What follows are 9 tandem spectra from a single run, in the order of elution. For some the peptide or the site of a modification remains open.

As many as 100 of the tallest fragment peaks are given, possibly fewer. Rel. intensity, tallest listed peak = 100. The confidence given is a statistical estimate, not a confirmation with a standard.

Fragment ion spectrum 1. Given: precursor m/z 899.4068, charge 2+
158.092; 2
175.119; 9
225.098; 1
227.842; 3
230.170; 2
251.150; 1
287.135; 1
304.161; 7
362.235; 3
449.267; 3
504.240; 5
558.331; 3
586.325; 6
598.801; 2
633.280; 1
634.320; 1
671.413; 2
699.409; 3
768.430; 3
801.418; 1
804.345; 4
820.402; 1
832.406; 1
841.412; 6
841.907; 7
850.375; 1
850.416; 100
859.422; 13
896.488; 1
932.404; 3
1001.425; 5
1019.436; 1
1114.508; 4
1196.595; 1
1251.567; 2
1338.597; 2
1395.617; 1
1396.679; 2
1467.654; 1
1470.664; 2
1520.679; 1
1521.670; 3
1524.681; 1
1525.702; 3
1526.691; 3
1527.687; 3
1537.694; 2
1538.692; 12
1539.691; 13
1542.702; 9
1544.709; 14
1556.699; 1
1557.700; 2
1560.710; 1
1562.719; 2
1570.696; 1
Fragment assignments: 850.416 (precursor-H3PO4++) | 175.119 (y1) | 304.161 (y2) | 586.325 (b3) | 504.240 (y4) | 1001.425 (y9-H3PO4) | 1114.508 (y10-H3PO4) | 804.345 (y7) | 449.267 (b2) | 558.331 (a3) | 362.235 (b1) | 932.404 (y8) | 768.430 (b5-H3PO4) | 699.409 (b4) | 1251.567 (y11-H3PO4) | 1396.679 (b11-H3PO4) | 598.801 (b9-H3PO4++) | 1338.597 (y12-H3PO4) | 671.413 (a4) | 158.092 (y1-NH3) | 634.320 (b10-H3PO4++) | 1196.595 (b9-H3PO4) | 251.150 (int. HI) | 896.488 (b6-H3PO4) | 287.135 (y2-NH3) | 633.280 (y5) | 225.098 (int. SH)
Best candidate: [+304.2071]-GSHIS[+79.9663]QGNEAEER (secure)
Precursor neutral mass: 1796.799 Da; Order not fixed by the main ion series: G7-N8, A10-E11

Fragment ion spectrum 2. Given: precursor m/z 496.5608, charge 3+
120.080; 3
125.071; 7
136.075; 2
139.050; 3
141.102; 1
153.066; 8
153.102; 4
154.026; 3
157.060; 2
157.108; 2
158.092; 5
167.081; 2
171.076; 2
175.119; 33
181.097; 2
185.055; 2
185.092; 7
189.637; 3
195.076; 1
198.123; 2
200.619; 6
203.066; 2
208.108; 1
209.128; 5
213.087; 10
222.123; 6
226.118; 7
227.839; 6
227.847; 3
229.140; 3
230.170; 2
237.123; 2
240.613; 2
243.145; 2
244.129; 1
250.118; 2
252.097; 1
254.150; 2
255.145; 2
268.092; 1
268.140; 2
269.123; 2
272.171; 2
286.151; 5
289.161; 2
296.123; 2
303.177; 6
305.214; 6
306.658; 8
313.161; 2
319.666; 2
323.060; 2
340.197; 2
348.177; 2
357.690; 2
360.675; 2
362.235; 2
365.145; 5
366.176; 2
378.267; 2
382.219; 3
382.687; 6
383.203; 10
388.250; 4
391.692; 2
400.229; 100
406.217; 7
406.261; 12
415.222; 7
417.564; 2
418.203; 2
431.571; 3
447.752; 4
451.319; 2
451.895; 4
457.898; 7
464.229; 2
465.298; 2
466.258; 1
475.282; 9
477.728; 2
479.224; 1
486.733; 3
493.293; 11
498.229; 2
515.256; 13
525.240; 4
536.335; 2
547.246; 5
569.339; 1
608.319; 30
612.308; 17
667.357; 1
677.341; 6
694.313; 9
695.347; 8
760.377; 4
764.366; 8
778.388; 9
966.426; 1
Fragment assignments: 400.229 (y3) | 175.119 (y1) | 608.319 (b3) | 612.308 (y5) | 515.256 (y4) | 406.261 (b1) | 493.293 (b2) | 383.203 (y3-NH3) | 213.087 (int. PD) | 778.388 (b5-H3PO4) | 475.282 (b2-H2O) | 695.347 (b4) | 306.658 (y5++) | 226.118 (int. PQ) | 185.092 (int. PD-CO) | 677.341 (b4-H2O) | 303.177 (y2) | 305.214 (whole tag) | 200.619 (y3++) | 158.092 (y1-NH3) | 286.151 (y2-NH3) | 382.219 (y3-H2O) | 185.055 (int. SD-H2O) | 198.123 (int. PQ-CO) | 465.298 (a2) | 348.177 (y6-H3PO4++) | 378.267 (a1) | 498.229 (y4-NH3) | 203.066 (int. SD) | 391.692 (y7-H3PO4++) | 157.108 (y1-H2O) | 667.357 (a4)
Best candidate: [+304.2071]-TSDST[+79.9663]PDPQR (probable); or [+304.2071]-TSDS[+79.9663]TPDPQR (outside chance)
These differ only in where the modification sits.
Precursor neutral mass: 1486.661 Da; Order not fixed by the main ion series: none

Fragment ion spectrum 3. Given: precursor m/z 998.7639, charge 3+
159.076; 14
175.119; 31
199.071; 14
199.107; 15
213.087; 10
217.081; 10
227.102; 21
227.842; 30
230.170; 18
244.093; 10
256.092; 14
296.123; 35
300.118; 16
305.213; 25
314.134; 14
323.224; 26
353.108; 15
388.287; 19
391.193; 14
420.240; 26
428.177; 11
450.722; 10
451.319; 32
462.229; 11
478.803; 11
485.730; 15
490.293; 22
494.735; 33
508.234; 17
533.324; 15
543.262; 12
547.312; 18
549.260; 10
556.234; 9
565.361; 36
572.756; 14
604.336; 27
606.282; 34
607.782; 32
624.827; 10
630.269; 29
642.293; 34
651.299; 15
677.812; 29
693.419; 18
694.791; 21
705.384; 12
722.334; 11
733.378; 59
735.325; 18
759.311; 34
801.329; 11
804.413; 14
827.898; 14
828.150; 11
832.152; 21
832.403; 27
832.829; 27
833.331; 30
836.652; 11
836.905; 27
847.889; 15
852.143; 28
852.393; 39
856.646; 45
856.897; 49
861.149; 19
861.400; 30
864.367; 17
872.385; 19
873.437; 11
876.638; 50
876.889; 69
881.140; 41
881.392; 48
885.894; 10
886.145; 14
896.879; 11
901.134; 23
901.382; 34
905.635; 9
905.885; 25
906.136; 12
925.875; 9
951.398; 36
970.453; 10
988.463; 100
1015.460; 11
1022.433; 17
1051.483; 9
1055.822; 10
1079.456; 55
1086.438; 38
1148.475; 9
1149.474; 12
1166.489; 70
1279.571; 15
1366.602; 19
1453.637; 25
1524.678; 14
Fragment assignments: 988.463 (b9-H3PO4) | 1166.489 (y12) | 733.378 (b6) | 1079.456 (y11) | 1086.438 (b9) | 951.398 (y9) | 296.123 (int. PES-H2O) | 606.282 (y6) | 175.119 (y1) | 604.336 (b5) | 1453.637 (y15) | 305.213 (whole tag) | 490.293 (b3) | 1366.602 (y14) | 735.325 (y7) | 547.312 (b4) | 864.367 (y8) | 1022.433 (y10) | 1279.571 (y13) | 391.193 (y3) | 1524.678 (y16) | 314.134 (int. PES) | 804.413 (b7) | 1149.474 (y12-H2O M+1) | 705.384 (a6) | 873.437 (b8-H3PO4) | 462.229 (y4) | 244.093 (int. GGE) | 549.260 (y5) | 1148.475 (y12-H2O)
Best candidate: [+304.2071]-GGAGGEAS[+79.9663]DPESAASSLSGASEEGSASER (secure)
Precursor neutral mass: 2993.270 Da; Order not fixed by the main ion series: G1-A3, S8-D9, P10-A13, S27-E28

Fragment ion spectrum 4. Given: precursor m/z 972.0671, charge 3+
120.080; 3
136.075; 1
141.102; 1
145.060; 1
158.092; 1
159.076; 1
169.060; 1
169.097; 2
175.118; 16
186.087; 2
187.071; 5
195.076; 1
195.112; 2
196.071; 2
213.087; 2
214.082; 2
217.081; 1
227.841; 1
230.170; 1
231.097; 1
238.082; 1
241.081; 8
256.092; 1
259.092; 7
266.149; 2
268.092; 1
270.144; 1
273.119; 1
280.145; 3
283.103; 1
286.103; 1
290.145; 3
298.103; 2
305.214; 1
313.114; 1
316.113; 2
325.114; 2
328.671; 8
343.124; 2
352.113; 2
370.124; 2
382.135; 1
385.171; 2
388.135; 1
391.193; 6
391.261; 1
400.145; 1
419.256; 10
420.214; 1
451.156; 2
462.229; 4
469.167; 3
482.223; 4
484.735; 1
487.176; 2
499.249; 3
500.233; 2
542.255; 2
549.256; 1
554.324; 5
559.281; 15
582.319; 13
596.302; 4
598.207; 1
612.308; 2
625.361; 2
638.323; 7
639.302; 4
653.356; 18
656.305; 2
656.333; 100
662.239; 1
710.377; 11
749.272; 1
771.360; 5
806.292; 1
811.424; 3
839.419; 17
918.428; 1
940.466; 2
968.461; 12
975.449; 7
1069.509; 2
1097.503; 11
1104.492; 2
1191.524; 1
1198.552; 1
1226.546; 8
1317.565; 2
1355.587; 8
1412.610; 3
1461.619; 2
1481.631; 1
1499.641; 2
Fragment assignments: 656.333 (y6) | 653.356 (b3) | 839.419 (b5) | 175.118 (y1) | 559.281 (y5) | 582.319 (b2) | 968.461 (b6) | 1097.503 (b7) | 710.377 (b4) | 419.256 (b1) | 1226.546 (b8) | 328.671 (y6++) | 1355.587 (b9) | 241.081 (int. EE-H2O) | 638.323 (y6-H2O) | 259.092 (int. EE) | 975.449 (y9) | 391.193 (y3) | 771.360 (y7) | 187.071 (int. GE) | 554.324 (a2) | 482.223 (int. PPATD) | 462.229 (y4) | 639.302 (y6-NH3) | 1412.610 (b10) | 290.145 (y2) | 120.080 (Imm-F) | 280.145 (y5++) | 811.424 (a5) | 316.113 (int. GEE) | 625.361 (a3) | 1499.641 (b11) | 266.149 (int. PPA) | 1069.509 (a7) | 1317.565 (y13-H3PO4) | 542.255 (y5-NH3) | 169.097 (int. PA) | 213.087 (int. DP) | 370.124 (int. EEE-H2O) | 195.112 (int. PP) | 385.171 (int. PATD) | 1104.492 (y10) | 1461.619 (y15-H3PO4) | 940.466 (a6) | 298.103 (int. GEE-H2O) | 158.092 (y1-NH3) | 273.119 (y2-NH3) | 145.060 (int. GS) | 388.135 (int. EEE) | 136.075 (Imm-Y) | 231.097 (int. EE-CO) | 217.081 (int. SE) | 169.060 (int. GE-H2O) | 159.076 (int. GE-CO) | 141.102 (int. PA-CO) | 305.214 (whole tag) | 1481.631 (b11-H2O) | 918.428 (y8) | 1191.524 (y11) | 270.144 (int. PAT) | 1198.552 (a8) | 391.261 (a1)
Best candidate: [+304.2071]-NYAGEEEEEGSGS[+79.9663]SEGFDPPATDR (probable); or [+304.2071]-NYAGEEEEEGS[+79.9663]GSSEGFDPPATDR (outside chance); or [+304.2071]-NYAGEEEEEGSGSS[+79.9663]EGFDPPATDR (outside chance)
These differ only in where the modification sits.
Precursor neutral mass: 2913.179 Da; Order not fixed by the main ion series: G12-S13

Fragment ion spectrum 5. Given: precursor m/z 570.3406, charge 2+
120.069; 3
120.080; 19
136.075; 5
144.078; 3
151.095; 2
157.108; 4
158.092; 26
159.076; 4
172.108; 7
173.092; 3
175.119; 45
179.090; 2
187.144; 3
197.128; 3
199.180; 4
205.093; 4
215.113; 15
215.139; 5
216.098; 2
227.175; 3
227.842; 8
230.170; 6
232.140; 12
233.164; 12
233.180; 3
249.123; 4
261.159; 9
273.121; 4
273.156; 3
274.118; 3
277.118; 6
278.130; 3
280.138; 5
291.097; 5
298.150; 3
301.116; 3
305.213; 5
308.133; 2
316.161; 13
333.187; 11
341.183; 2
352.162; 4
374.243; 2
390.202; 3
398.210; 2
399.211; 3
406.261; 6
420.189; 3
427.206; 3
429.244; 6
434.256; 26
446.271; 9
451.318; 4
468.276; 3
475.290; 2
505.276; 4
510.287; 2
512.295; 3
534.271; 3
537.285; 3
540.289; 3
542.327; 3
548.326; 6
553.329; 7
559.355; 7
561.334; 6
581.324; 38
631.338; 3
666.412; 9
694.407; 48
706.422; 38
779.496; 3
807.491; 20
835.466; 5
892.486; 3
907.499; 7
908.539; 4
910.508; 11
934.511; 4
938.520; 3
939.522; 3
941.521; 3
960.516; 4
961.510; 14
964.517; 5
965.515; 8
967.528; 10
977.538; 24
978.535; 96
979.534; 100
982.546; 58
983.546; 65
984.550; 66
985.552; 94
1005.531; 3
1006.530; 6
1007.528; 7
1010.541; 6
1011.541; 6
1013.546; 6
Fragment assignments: 694.407 (b3) | 175.119 (y1) | 581.324 (b2) | 706.422 (y6) | 158.092 (y1-NH3) | 434.256 (b1) | 807.491 (b4) | 120.080 (Imm-F) | 215.113 (y2-NH3) | 316.161 (y3-NH3) | 232.140 (y2) | 333.187 (y3) | 666.412 (a3) | 446.271 (y4) | 559.355 (y5) | 553.329 (a2) | 561.334 (precursor-H2O++) | 429.244 (y4-NH3) | 406.261 (a1) | 305.213 (whole tag) | 908.539 (b5) | 157.108 (y1-H2O) | 779.496 (a4) | 542.327 (y5-NH3) | 374.243 (int. FLL) | 475.290 (int. FLLT)
Best candidate: [+304.2071]-EFLLTGR (secure)
Precursor neutral mass: 1138.667 Da; Order not fixed by the main ion series: none

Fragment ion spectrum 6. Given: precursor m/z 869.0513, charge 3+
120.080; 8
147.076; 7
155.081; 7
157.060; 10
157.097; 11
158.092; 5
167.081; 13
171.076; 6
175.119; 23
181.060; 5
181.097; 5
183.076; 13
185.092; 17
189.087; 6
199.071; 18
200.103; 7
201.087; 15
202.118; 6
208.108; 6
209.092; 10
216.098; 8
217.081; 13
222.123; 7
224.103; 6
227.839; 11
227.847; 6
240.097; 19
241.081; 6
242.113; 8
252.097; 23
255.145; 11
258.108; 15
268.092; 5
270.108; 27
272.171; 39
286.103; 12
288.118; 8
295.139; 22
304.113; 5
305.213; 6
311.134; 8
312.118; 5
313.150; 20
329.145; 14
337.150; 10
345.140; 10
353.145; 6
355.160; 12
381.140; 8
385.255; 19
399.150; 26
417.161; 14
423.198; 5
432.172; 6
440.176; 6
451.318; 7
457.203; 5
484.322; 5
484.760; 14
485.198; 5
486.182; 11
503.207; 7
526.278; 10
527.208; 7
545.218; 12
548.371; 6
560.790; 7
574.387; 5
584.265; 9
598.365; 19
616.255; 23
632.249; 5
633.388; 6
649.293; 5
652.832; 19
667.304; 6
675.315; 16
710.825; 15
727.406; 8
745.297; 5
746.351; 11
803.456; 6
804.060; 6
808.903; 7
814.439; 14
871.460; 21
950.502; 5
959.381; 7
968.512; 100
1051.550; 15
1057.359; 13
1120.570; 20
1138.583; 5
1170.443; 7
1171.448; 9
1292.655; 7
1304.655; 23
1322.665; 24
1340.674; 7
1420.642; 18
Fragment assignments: 968.512 (y9) | 272.171 (y2) | 270.108 (b3-H2O) | 399.150 (b4-H2O) | 1322.665 (y13-H3PO4) | 616.255 (b6) | 175.119 (y1) | 295.139 (int. QPS-H2O) | 871.460 (y8) | 313.150 (int. QPS) | 240.097 (int. EQ-H2O) | 385.255 (y3) | 598.365 (y5) | 1420.642 (y13) | 199.071 (int. SE-H2O) | 185.092 (int. PS) | 710.825 (y13++) | 258.108 (int. EQ) | 1051.550 (y10-H3PO4) | 201.087 (b2) | 417.161 (b4) | 814.439 (y7) | 329.145 (int. EQA) | 484.760 (y9++) | 217.081 (int. SE) | 167.081 (int. PS-H2O) | 183.076 (b2-H2O) | 545.218 (b5) | 355.160 (int. EQP) | 286.103 (int. SSE-H2O) | 157.097 (int. PS-CO) | 255.145 (y2-NH3) | 337.150 (int. EQP-H2O) | 526.278 (y10-H3PO4++) | 345.140 (int. SEQ) | 584.265 (int. PSQPSS) | 242.113 (int. PGS) | 727.406 (y6) | 288.118 (b3) | 216.098 (int. SQ) | 311.134 (int. EQA-H2O) | 155.081 (int. PG) | 200.103 (int. QA) | 527.208 (b5-H2O) | 432.172 (int. SSEQ) | 224.103 (int. PGS-H2O) | 189.087 (int. SE-CO) | 485.198 (int. PGSEN) | 304.113 (int. SSE) | 457.203 (int. QAEQ) | 1138.583 (y11-H3PO4) | 950.502 (y9-H2O) | 745.297 (b7) | 484.322 (y4) | 158.092 (y1-NH3)
Best candidate: [+42.0106]-ASSEQAEQPSQPSST[+79.9663]PGSENVLPR (probable)
Precursor neutral mass: 2604.132 Da; Order not fixed by the main ion series: A1-S2, Q8-Q11, P12-T15

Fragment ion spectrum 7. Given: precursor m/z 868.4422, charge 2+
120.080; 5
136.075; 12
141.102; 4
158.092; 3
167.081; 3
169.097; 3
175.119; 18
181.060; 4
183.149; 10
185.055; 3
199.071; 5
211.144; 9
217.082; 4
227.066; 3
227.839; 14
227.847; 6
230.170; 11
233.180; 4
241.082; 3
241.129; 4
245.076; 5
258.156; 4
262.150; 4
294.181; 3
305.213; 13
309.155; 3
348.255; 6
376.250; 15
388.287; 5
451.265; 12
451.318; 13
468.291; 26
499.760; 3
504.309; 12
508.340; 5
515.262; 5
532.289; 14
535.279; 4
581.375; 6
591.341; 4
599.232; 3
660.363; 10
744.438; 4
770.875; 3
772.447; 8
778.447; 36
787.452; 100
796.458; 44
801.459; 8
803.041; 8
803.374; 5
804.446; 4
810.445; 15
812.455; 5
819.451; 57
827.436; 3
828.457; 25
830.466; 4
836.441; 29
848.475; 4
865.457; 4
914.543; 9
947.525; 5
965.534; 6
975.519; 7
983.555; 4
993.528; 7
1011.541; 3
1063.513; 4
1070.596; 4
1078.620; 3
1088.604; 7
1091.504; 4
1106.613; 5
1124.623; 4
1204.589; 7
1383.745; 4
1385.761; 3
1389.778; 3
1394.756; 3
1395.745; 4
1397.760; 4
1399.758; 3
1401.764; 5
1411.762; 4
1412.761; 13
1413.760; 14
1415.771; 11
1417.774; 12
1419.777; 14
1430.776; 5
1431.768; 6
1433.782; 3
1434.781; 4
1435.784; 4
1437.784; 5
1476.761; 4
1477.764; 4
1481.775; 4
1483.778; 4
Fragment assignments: 819.451 (precursor-H3PO4++) | 836.441 (precursor-CH4SO++) | 468.291 (y4-CH4SO) | 175.119 (y1) | 376.250 (b1) | 532.289 (y4) | 305.213 (whole tag) | 136.075 (Imm-Y) | 504.309 (b2) | 660.363 (b4-H3PO4) | 914.543 (y8-CH4SO) | 801.459 (y7-CH4SO) | 1204.589 (b8) | 993.528 (b7-H3PO4) | 348.255 (a1) | 581.375 (y5-CH4SO) | 1106.613 (b8-H3PO4) | 515.262 (y4-NH3) | 591.341 (b3) | 830.466 (b6-H3PO4) | 1063.513 (a7) | 258.156 (y2-CH4SO) | 744.438 (y6-CH4SO) | 1091.504 (b7) | 865.457 (y7) | 158.092 (y1-NH3)
Best candidate: [+304.2071]-AQSS[+79.9663]LGYIPLM[+15.9949]R (probable)
Precursor neutral mass: 1734.870 Da; Order not fixed by the main ion series: S4-L5, G6-Y7, P9-M11

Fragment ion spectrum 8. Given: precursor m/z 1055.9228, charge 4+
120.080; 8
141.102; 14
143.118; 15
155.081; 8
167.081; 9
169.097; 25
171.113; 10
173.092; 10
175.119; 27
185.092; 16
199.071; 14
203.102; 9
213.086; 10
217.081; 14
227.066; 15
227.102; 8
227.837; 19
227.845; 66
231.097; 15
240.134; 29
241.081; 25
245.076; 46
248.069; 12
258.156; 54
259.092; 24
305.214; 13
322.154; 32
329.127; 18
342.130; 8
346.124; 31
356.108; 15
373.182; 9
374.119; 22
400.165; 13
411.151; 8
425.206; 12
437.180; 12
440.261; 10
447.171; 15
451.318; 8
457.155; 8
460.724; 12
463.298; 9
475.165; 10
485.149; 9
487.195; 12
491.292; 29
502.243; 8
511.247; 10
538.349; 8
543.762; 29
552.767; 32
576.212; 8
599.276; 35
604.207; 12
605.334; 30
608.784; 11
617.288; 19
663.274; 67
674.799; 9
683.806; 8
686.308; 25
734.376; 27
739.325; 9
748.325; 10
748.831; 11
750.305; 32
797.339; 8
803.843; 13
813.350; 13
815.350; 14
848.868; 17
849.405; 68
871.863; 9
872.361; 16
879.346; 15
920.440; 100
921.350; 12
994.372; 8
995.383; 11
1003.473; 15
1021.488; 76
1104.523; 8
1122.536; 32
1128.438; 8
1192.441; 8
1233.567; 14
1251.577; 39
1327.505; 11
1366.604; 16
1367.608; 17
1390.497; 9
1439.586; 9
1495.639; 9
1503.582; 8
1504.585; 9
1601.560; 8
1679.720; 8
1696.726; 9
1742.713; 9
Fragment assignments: 920.440 (b5) | 1021.488 (b6) | 849.405 (b4) | 663.274 (y5) | 258.156 (y2-CH4SO) | 1251.577 (b8) | 599.276 (y5-CH4SO) | 750.305 (y6) | 322.154 (y2) | 1122.536 (b7) | 346.124 (int. TED) | 605.334 (b2) | 240.134 (int. PAA) | 491.292 (b1) | 175.119 (y1) | 734.376 (b3) | 686.308 (y6-CH4SO) | 374.119 (int. EDE) | 329.127 (int. C[+57.0215]PA) | 1367.608 (b9 M+1) | 1366.604 (b9) | 879.346 (y7) | 1003.473 (b6-H2O) | 447.171 (int. TTED) | 356.108 (int. EDE-H2O) | 815.350 (y7-CH4SO) | 1233.567 (b8-H2O) | 305.214 (whole tag) | 400.165 (int. C[+57.0215]PAA) | 437.180 (y3) | 475.165 (int. TEDE) | 1495.639 (b10) | 373.182 (y3-CH4SO) | 463.298 (a1) | 342.130 (int. PED) | 994.372 (y8) | 1104.523 (b7-H2O) | 1601.560 (y13-H3PO4) | 1192.441 (y10-H3PO4)
Best candidate: [+304.2071]-WNEDATTEDEEAAVGLSC[+57.0215]PAALT[+79.9663]DS[+79.9663]EDESPEDM[+15.9949]R (probable); or [+304.2071]-WNEDATTEDEEAAVGLS[+79.9663]C[+57.0215]PAALTDS[+79.9663]EDESPEDM[+15.9949]R (outside chance)
These differ only in where the modification sits.
Precursor neutral mass: 4219.662 Da; Order not fixed by the main ion series: E11-E26, P30-E31

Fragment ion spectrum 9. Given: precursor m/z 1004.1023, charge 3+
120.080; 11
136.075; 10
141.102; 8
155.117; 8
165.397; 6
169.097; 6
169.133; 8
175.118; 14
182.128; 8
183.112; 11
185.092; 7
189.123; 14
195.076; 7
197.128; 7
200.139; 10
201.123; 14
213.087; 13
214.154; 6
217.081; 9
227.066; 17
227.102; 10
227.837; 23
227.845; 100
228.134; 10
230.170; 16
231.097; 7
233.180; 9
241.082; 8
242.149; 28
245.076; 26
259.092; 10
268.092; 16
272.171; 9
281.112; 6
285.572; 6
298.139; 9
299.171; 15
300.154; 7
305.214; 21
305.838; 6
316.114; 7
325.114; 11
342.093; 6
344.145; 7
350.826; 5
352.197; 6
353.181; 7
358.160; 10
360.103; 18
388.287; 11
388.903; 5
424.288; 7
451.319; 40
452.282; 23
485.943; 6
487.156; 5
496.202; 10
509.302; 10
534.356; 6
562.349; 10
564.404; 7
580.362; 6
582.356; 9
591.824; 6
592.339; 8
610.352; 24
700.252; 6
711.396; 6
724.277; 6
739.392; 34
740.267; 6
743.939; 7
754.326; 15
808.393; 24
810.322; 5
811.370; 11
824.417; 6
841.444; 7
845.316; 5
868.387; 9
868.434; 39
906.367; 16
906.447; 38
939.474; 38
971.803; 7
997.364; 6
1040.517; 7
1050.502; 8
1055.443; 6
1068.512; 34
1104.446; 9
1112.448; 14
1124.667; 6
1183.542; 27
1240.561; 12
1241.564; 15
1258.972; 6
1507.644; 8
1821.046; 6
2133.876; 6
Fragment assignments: 868.434 (b5) | 939.474 (b6) | 1068.512 (b7) | 739.392 (b4) | 1183.542 (b8) | 610.352 (b3) | 452.282 (b1) | 305.214 (whole tag) | 360.103 (int. DED) | 299.171 (y3-H2O) | 1241.564 (b9 M+1) | 189.123 (y2) | 1240.561 (b9) | 120.080 (Imm-F) | 509.302 (b2) | 358.160 (int. LDE) | 582.356 (a3) | 592.339 (b3-H2O) | 1050.502 (b7-H2O) | 316.114 (int. AED) | 1040.517 (a7) | 300.154 (y3-NH3) | 424.288 (a1) | 344.145 (int. DLD) | 711.396 (a4) | 342.093 (int. DED-H2O)
Best candidate: [+304.2071]-FGTEEAEDGTS[+79.9663]DLDEDEDLQIQVA (uncertain); or [+304.2071]-FGTEEAEDGT[+79.9663]SDLDEDEDLQIQVA (outside chance)
These differ only in where the modification sits.
Precursor neutral mass: 3009.285 Da

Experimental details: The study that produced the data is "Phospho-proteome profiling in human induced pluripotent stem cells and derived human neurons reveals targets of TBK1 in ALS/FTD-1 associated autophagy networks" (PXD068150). Species of origin: Homo sapiens. The sample: method: TMTpro 18-plex, Orbitrap HCD MS2. The protein sample was treated with trypsin for digestion. Fragmentation type: HCD.